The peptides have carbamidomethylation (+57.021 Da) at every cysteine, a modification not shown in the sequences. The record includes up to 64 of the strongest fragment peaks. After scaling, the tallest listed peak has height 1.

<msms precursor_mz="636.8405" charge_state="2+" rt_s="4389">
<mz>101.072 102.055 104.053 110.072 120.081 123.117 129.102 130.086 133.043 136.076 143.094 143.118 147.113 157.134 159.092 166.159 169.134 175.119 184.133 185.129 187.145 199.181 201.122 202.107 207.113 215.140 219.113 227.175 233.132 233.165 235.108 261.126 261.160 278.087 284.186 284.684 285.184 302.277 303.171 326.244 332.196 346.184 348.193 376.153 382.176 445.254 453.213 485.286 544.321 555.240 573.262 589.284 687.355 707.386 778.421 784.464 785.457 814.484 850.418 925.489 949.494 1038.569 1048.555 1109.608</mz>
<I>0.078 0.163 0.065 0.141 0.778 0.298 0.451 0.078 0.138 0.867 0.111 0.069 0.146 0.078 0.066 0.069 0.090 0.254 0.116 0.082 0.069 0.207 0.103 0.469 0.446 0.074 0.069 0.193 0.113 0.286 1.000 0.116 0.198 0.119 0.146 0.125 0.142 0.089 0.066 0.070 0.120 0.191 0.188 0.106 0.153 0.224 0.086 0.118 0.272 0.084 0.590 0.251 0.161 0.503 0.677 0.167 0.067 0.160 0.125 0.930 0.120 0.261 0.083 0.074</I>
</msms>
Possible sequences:
1. YAIFAYVVGNR (prob. 0.99)
Theoretical neutral mass: 1271.6663 Da; Mass error: +0.1 ppm; Intensity explained: 55%; Backbone bonds with an ion: 9 of 10; Species: Ectocarpus siliculosus; Neutral mass: 1271.666 Da; Order taken from the database: G9-N10
Peak labels:
120.081 immonium F
136.076 immonium Y
157.134 internal AI-CO
175.119 y1
185.129 internal AI
207.113 a2
219.113 internal FA
233.165 internal IF-CO
235.108 b2
261.160 internal IF
332.196 internal AIF
346.184 y3
348.193 b3
382.176 internal FAY
445.254 y4
544.321 y5
707.386 y6
778.421 y7
925.489 y8
1038.569 y9
1109.608 y10

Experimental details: Sample source (organism): Ectocarpus siliculosus. The protease here was trypsin. The fragmentation method was HCD, and the measurements were made on Q Exactive HF-X.